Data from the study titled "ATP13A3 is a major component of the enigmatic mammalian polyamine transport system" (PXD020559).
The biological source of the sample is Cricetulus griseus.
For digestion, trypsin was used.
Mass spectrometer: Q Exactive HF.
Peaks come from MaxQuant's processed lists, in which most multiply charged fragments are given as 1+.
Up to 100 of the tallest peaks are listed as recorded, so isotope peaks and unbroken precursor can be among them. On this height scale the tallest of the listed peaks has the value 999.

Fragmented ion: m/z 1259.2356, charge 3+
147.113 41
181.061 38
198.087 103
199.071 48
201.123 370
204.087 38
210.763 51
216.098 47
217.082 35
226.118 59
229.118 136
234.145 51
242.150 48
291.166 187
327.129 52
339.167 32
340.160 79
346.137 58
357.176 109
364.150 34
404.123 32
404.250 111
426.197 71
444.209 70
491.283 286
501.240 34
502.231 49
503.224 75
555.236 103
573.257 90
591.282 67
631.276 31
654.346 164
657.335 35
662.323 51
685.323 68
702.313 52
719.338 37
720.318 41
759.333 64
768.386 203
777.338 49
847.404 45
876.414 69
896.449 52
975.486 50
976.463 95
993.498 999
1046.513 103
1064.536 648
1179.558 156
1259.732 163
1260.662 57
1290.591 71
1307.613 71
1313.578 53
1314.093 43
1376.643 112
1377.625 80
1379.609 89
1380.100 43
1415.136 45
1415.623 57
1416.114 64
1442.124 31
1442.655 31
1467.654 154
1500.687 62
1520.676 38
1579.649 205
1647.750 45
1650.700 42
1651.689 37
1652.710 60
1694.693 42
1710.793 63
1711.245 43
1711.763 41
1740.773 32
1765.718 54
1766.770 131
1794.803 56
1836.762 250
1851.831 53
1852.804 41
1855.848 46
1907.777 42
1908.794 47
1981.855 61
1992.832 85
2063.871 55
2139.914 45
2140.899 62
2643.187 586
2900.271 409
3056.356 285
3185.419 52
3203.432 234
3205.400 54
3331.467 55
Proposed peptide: DLQSEFGVAADSRPSSFGPSSWC[+57.0215]QDAPQNYSLGSK
Confidence: 99%
Mods: carbamidomethylation on C23
Molecular formula: C162H239N45O58S
Calculated monoisotopic mass: 3774.6856 Da
Intensity explained: 74%
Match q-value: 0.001
Measured neutral mass: 3774.685 Da
Order not shown by the fragments: D1-L2, S12-R13, P14-S16, P19-S20, S21-W22
Peak annotations:
y1	147.11
internal QS-H2O	198.09
internal SE-H2O	199.07
a2	201.12
internal QS	216.10
internal SE	217.08
internal PQ	226.12
b2	229.12
y2	234.15
internal LQ	242.15
y3	291.17
b3-H2O	339.17
internal PQN	340.16
internal SEF-H2O	346.14
b3	357.18
internal SEF	364.15
internal C[+57.0215]QD	404.12
y4	404.25
b4-H2O	426.20
b4	444.21
y5	491.28
internal PQNY	503.22
b5-H2O	555.24
b5	573.26
y6	654.35
b6-H2O	702.31
b6	720.32
b7-H2O	759.33
y7	768.39
b7	777.34
b8	876.41
y8	896.45
y9-H2O	975.49
y9-NH3	976.46
y9	993.50
y10-H2O	1046.51
y10	1064.54
y11	1179.56
y12-NH3	1290.59
y12	1307.61
y24-NH3++	1313.58
b13	1376.64
y25++	1379.61
y25++ isotope	1380.10
y26++	1415.14
y27-NH3++	1442.12
y13	1467.65
b16	1647.75
y15	1740.77
b17	1794.80
b18	1851.83
y18	1981.86
y24	2643.19
y27	2900.27
y29	3056.36
y30-H2O	3185.42
y30	3203.43